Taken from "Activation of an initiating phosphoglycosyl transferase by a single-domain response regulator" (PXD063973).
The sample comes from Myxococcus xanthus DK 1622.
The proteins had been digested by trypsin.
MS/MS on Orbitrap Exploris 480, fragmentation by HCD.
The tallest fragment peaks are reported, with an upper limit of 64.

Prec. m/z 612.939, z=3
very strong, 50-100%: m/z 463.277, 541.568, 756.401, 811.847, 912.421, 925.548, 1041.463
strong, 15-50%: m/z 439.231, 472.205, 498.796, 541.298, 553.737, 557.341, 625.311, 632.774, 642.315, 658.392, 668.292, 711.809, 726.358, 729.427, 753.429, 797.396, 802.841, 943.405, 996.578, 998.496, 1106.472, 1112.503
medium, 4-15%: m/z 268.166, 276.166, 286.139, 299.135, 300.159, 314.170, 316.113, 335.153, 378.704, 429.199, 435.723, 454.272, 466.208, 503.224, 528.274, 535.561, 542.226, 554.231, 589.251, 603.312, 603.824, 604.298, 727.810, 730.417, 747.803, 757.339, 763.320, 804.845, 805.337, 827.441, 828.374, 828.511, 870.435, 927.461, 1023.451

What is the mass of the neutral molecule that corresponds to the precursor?
1835.795 Da, the result of (m/z minus 1.00728) times 3.

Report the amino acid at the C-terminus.
Arginine, symbol R.

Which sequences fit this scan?
EVWSASAYDADGLHC[Carbamidomethyl]R (firm)

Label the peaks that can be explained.
ion	m/z
y2	335.153
y3	472.205
y9^2	553.737
y10^2	589.251
y11^2	632.774
y5	642.315
y12^2	668.292
y13^2	711.809
y6	757.339
y14^2	804.845
y7	828.374
y8	943.405
y9	1106.472
Another precursor seems to contribute: LAEDATWYTR/2 at m/z 613.30, with y2 276.166, b3 314.170, b4 429.199, y3 439.231, y4 625.311, y5 726.358, y6 797.396, y7 912.421, y8 1041.463, y9 1112.503